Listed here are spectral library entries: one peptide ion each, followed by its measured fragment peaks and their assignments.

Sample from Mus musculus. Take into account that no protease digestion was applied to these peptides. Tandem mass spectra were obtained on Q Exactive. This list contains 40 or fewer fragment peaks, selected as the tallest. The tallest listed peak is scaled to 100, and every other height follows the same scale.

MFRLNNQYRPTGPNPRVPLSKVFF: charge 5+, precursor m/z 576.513
> m/z 2747.479 I 100 (y23)
> m/z 120.081 I 35 (immonium F)
> m/z 840.490 I 29
> m/z 2336.262 I 23
> m/z 129.102 I 23
> m/z 2731.453 I 19
> m/z 1478.717 I 19 (b12)
> m/z 2600.410 I 19 (y22)
> m/z 1975.084 I 17 (y17)
> m/z 104.053 I 15 (immonium M)
> m/z 2435.331 I 15
> m/z 2830.528 I 15
> m/z 355.069 I 13
> m/z 313.153 I 13 (y2)
> m/z 2208.161 I 12
> m/z 136.075 I 12 (immonium Y)
> m/z 1189.708 I 11 (y10)
> m/z 2104.136 I 11
> m/z 2042.043 I 11 (b17)
> m/z 1519.735 I 10
> m/z 2417.321 I 9
> m/z 780.418 I 9
> m/z 2225.208 I 8
> m/z 1277.713 I 7
> m/z 2407.325 I 7
> m/z 2467.301 I 7 (b21)
> m/z 731.359 I 7 (b12-NH3²⁺)
> m/z 662.340 I 6 (b5)
> m/z 1487.741 I 6
> m/z 566.909 I 6
> m/z 1292.209 I 6 (y22-NH3²⁺)
> m/z 2813.489 I 6
> m/z 2419.284 I 6
> m/z 1500.718 I 5
> m/z 1614.790 I 5
> m/z 683.372 I 5
> m/z 627.351 I 5 (y5)
> m/z 166.086 I 5 (y1)
> m/z 251.121 I 4 (a2)
> m/z 200.102 I 4
Confidence: 0.99

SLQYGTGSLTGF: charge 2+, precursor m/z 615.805
> m/z 120.081 I 100 (immonium F)
> m/z 1584.763 I 81
> m/z 1368.630 I 76
> m/z 166.086 I 64 (y1)
> m/z 1612.752 I 61
> m/z 129.102 I 54
> m/z 223.107 I 49 (y2)
> m/z 1166.554 I 47
> m/z 136.076 I 35 (immonium Y)
> m/z 173.128 I 34 (a2)
> m/z 1695.786 I 31
> m/z 201.123 I 29 (b2)
> m/z 132.102 I 28
> m/z 101.070 I 27 (immonium Q)
> m/z 110.072 I 25
> m/z 1669.792 I 23
> m/z 1685.802 I 23
> m/z 1237.594 I 23
> m/z 1340.642 I 22
> m/z 177.102 I 20
> m/z 159.091 I 19
> m/z 1465.698 I 19
> m/z 329.181 I 17 (b3)
> m/z 159.077 I 17
> m/z 1713.806 I 16
> m/z 324.155 I 16 (y3)
> m/z 215.138 I 14
> m/z 207.112 I 14
> m/z 233.148 I 12
> m/z 849.409 I 8
> m/z 203.103 I 8
> m/z 794.373 I 8 (b8)
> m/z 217.134 I 7
> m/z 187.143 I 7
> m/z 609.634 I 7
> m/z 240.134 I 7
> m/z 131.081 I 7
> m/z 314.206 I 7
> m/z 143.118 I 7
> m/z 242.149 I 7
Confidence: 0.99